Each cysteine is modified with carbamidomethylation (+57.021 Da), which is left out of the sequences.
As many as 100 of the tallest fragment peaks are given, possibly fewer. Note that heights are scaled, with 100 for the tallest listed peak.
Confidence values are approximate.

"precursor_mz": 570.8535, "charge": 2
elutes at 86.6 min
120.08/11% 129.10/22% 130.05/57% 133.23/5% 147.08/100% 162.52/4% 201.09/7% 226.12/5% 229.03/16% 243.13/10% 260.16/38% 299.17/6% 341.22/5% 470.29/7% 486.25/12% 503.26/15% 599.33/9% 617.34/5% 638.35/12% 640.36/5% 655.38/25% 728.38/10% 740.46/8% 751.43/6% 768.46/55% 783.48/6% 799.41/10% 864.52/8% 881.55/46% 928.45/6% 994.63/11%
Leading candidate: KLEVANLLLQ
Assignment confidence: confident
Molecular formula: C52H93N13O15 | Precursor error: +0.9 ppm | Backbone bonds with an ion: 5 of 9 | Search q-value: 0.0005 | Source protein: Ankyrin-3 (ANK3, Q12955) | Location: 577-586 | Organism: Homo sapiens | Order taken from the database: K1-V4, A5-N6
Fragment ions:
147.08,y1
130.05,y1-NH3
768.46,b7
881.55,b8
260.16,y2
655.38,b6
638.35,b6-NH3
994.63,b9
243.13,y2-NH3
864.52,b8-NH3
740.46,a7
470.29,b4
299.17,ANL internal
751.43,b7-NH3
341.22,NLL internal

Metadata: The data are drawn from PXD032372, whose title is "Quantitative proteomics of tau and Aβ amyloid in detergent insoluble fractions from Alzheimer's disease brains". Species of origin: Homo sapiens. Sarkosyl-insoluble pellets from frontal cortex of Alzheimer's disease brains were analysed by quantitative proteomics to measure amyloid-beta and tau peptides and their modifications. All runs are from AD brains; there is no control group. The sample: material: frontal cortex; clinical group: Alzheimer's disease. Enzyme: Lys-N. The mass spectrometer used was Orbitrap Eclipse, with HCD as the fragmentation method.